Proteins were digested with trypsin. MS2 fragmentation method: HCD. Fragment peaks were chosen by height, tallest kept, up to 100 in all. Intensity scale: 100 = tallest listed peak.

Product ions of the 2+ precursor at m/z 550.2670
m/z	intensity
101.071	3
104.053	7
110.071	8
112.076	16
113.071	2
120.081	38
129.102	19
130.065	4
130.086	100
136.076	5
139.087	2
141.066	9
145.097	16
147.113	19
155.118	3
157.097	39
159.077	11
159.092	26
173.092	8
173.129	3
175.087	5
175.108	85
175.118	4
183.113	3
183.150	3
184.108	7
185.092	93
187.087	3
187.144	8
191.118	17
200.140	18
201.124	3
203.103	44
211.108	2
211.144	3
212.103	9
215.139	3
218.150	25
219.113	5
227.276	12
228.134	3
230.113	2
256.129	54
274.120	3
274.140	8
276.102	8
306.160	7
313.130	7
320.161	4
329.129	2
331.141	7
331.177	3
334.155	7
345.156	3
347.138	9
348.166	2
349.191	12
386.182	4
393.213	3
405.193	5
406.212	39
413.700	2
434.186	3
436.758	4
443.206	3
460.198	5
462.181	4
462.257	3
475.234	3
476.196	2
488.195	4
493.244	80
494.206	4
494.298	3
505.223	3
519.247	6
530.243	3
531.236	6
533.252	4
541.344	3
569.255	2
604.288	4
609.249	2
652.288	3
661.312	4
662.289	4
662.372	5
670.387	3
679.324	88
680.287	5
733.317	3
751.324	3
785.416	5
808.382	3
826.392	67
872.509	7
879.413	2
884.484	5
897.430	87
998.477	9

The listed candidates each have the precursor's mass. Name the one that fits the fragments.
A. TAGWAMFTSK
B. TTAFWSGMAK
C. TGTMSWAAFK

Option B. b and y ions matched: 4 for A, 12 for B and 3 for C.

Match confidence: 99%
Labelled peaks:
| m/z | ion |
|---|---|
| 147.11 | y1 |
| 218.15 | y2 |
| 349.19 | y3 |
| 406.21 | y4 |
| 493.24 | y5 |
| 679.32 | y6 |
| 826.39 | y7 |
| 413.70 | y7++ |
| 897.43 | y8 |
| 998.48 | y9 |
| 203.10 | b2 |
| 274.14 | b3 |
| 129.10 | y1-H2O |
| 130.09 | y1-NH3 |
| 200.14 | y2-H2O |
| 201.12 | y2-NH3 |
| 331.18 | y3-H2O |
| 475.23 | y5-H2O |
| 661.31 | y6-H2O |
| 808.38 | y7-H2O |
| 879.41 | y8-H2O |
| 185.09 | b2-H2O |
| 256.13 | b3-H2O |
| 175.11 | a2 |
| 145.10 | int. TA-CO |
| 173.09 | int. TA |
| 191.12 | int. AF-CO |
| 219.11 | int. AF |
| 274.12 | int. WS |
| 276.10 | int. SGM |
| 306.16 | int. FW-CO |
| 313.13 | int. WSG-H2O |
| 320.16 | int. TAF |
| 331.14 | int. WSG |
| 334.16 | int. FW |
| 347.14 | int. SGMA |
| 405.19 | int. AFW |
| 462.18 | int. WSGM |
| 104.05 | Imm-M |
| 120.08 | Imm-F |
| 159.09 | Imm-W |